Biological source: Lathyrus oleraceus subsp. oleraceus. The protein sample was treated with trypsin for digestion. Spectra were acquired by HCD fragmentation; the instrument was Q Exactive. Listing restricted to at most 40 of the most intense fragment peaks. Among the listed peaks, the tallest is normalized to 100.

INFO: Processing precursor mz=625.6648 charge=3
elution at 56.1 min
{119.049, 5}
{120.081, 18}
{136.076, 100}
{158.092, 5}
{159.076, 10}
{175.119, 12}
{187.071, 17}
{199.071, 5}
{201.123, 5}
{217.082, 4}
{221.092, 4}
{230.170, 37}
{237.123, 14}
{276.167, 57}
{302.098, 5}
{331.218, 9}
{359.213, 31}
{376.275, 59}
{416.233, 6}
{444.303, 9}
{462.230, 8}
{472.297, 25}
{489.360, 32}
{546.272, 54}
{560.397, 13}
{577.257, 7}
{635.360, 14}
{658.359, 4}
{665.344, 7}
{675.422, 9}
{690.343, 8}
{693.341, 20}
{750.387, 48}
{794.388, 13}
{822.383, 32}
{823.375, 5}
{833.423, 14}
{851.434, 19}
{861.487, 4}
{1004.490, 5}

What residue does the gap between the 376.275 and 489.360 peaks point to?
Gap of 113.085 observed, consistent with residue mass 113.084 for leucine or isoleucine (L/I).

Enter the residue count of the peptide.
Length: 12 residues.

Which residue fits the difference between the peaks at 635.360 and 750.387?
Spacing 115.027 -> aspartate (D), residue mass 115.027.

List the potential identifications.
[TMT6plex]-EIYDTYGEDALK[TMT6plex] (firm)

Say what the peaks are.
136.08 -> immonium Y, 376.28 -> y1, 750.39 -> b4, 230.17 -> tag ion, 489.36 -> y2, 359.21 -> b1, 472.30 -> b2, 693.34 -> y10-H2O 2+, 851.43 -> b5, 187.07 -> internal GE, 833.42 -> b5-H2O, 635.36 -> b3, 560.40 -> y3, 159.08 -> internal GE-CO, 444.30 -> a2, 675.42 -> y4, 331.22 -> a1, 302.10 -> internal GED, 199.07 -> internal DT-H2O, 221.09 -> internal YG, 861.49 -> y6, 217.08 -> internal DT